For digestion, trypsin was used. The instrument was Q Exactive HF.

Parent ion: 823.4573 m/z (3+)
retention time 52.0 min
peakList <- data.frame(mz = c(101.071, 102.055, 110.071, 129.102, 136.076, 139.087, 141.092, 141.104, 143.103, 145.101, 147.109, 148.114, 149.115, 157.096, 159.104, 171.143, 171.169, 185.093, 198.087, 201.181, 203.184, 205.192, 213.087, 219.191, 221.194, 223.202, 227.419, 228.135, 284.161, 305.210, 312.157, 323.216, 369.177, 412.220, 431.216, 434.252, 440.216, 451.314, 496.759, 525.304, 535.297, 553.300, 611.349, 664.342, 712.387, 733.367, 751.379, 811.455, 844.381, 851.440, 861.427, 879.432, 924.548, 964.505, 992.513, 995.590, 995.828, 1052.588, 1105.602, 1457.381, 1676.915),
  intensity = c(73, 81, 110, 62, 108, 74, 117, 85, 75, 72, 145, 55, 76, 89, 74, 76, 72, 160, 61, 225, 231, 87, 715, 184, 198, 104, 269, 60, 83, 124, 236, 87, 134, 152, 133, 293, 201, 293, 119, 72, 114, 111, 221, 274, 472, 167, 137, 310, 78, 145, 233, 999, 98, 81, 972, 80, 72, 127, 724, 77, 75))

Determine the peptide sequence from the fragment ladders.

Neutral mass 2467.350 Da (precursor m/z 823.4573, 3+).

y series, C-terminal end first, starting from the mass of water plus a proton (19.018):
y1 451.314: +432.296 = K(+304.21)
y2 611.349: +160.035 = C(+57.02)
y3 712.387: +101.038 = T
y4 811.455: +99.068 = V
y5 924.548: +113.093 = L/I
y6 995.590: +71.042 = A
Gap from the last y ion to MH+: 1472.77 = a gap, left open

b series, N-terminal residue first, counted from a proton (1.007):
b1 434.252: +433.245 = E with the terminal +304.21
b2 535.297: +101.045 = T
b3 664.342: +129.045 = E
b4 751.379: +87.037 = S
b5 879.432: +128.053 = Q
b6 992.513: +113.081 = L/I
b7 1105.602: +113.089 = L/I

Across the two ladders, b 1105.602 to the complement of y 995.590: 368.17 = a gap, left open

Partial sequence: [iTRAQ8plex]-ETESQLL<gap 368.17>ALVTC[Carbamidomethyl]K[iTRAQ8plex]. I and L are not distinguished.

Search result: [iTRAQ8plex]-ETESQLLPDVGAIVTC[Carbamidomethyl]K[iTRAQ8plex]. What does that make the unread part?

The gap of 368.17 is PDVG, calculated 368.170.
The peptide's calculated mass is 2467.345 Da.

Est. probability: 99%
Peak annotations: 101.07 [immonium Q] | 102.06 [immonium E] | 129.10 [internal VG-CO] | 157.10 [internal VG] | 185.09 [internal PD-CO] | 213.09 [internal PD] | 228.14 [internal VGA] | 305.21 [tag ion] | 369.18 [internal PDVG] | 434.25 [b1] | 451.31 [y1] | 535.30 [b2] | 611.35 [y2] | 664.34 [b3] | 712.39 [y3] | 733.37 [b4-H2O] | 751.38 [b4] | 811.46 [y4] | 851.44 [a5] | 861.43 [b5-H2O] | 879.43 [b5] | 924.55 [y5] | 992.51 [b6] | 995.59 [y6] | 1052.59 [y7] | 1105.60 [b7]